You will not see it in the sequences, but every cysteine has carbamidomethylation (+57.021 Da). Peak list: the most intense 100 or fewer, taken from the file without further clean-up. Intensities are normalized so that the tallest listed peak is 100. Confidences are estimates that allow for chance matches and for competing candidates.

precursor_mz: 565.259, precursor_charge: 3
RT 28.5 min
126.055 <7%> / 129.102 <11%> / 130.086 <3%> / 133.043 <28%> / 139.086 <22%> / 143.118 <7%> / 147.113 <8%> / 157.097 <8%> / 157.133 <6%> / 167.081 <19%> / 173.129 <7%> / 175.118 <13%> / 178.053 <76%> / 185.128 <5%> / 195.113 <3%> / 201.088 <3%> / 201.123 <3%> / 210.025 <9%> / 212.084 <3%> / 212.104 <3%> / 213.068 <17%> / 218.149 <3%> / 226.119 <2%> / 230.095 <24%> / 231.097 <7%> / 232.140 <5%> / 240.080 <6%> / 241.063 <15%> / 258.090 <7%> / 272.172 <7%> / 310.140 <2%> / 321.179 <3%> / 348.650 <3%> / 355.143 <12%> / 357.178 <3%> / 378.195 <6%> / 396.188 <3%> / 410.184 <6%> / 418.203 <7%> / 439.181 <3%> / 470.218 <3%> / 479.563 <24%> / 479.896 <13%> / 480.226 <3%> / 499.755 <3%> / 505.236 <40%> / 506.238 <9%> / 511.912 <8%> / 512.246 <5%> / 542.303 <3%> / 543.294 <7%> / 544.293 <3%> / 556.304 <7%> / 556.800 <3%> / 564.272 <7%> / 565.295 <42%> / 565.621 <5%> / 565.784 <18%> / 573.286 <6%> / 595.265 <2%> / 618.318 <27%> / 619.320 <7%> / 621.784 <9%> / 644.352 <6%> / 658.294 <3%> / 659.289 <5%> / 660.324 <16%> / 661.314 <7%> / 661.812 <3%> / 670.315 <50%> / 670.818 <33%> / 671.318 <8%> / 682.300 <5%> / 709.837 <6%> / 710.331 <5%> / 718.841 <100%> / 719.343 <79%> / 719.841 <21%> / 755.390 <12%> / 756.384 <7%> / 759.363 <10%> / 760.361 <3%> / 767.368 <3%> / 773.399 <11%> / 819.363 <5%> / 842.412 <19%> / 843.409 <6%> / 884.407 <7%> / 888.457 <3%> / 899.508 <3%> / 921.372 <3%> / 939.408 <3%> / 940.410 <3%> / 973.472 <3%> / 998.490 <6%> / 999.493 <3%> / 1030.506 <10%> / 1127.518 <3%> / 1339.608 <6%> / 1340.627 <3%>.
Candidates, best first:
- CPPPDEGVSHLSGGER: very strong, 99%
Elemental formula: C69H108N22O26S
Calculated mass: 1692.7526 Da
Matched intensity: 58%
Source protein: Energy-dependent translational throttle protein EttA (ettA, A0A9R0P399)
Position in protein: 150-165
Organism: Amycolatopsis mediterranei
Observed mass: 1692.755 Da
Assignments: 133.04 (a1) | 173.13 (int. LS-CO) | 175.12 (y1) | 195.11 (int. PP) | 201.12 (int. LS) | 230.10 (a2) | 231.10 (a2 iso1) | 240.08 (b2-H2O) | 258.09 (b2) | 310.14 (int. PPD) | 355.14 (b3) | 378.20 (y7++) | 418.20 (y4) | 439.18 (int. PPDE) | 479.56 (y14+++) | 479.90 (y14+++ iso1) | 480.23 (y14+++ iso2) | 499.76 (y10++) | 505.24 (y5) | 506.24 (y5 iso1) | 511.91 (y15+++) | 512.25 (y15+++ iso1) | 595.27 (b11++) | 618.32 (y6) | 619.32 (y6 iso1) | 621.78 (y12++) | 658.29 (b13-H2O++) | 661.31 (y13-H2O++) | 661.81 (y13-H2O++ iso1) | 670.32 (y13++) | 670.82 (y13++ iso1) | 671.32 (y13++ iso2) | 709.84 (y14-H2O++) | 718.84 (y14++) | 719.34 (y14++ iso1) | 719.84 (y14++ iso2) | 755.39 (y7) | 767.37 (y15++) | 842.41 (y8) | 843.41 (y8 iso1) | 921.37 (b9-H2O) | 998.49 (y10) | 999.49 (y10 iso1) | 1339.61 (y13)
Likely interfering peptide: VGAEISPEEAK/2 at m/z 565.29, with 147.11 (y1) | 157.10 (b2) | 218.15 (y2) | 357.18 (b4) | 573.29 (y5) | 773.40 (y7) | 1030.51 (y10)

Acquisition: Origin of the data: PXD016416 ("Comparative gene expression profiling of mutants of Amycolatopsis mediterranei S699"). This one is from Amycolatopsis mediterranei S699. Experimental condition: material: cells. The peptides come from proteins digested with trypsin. Data acquired on Q Exactive.